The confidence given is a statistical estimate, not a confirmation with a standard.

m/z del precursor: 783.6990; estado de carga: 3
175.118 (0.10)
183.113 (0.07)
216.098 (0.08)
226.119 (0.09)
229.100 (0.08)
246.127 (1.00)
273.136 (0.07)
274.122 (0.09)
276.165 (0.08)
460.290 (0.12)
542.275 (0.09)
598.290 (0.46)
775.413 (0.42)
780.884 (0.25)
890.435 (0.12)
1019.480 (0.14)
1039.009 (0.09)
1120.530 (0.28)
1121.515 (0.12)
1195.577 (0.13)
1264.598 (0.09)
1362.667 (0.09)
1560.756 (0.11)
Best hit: C[Carbamidomethyl]LNDATNPTNKTEDWEAITR
Match confidence: confident
Bonds covered: 10 of 19
Residues the ladder does not order: C1-L2, N3-N7, P8-T9, N10-K11, W15-E16, A17-I18
Labelled peaks: a2 246.127; y6 775.413; y9 1120.530; y13(2+) 780.884; y8 1019.480; y4 460.290; y7 890.435; y13 1560.756; y1 175.118; b2 274.122; y11 1362.667; internal-TN 216.098; y2 276.165

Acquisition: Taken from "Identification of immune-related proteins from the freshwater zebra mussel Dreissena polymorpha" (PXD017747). The sample was taken from Dreissena polymorpha. Peptides were generated by digestion with trypsin. Run on Q Exactive HF.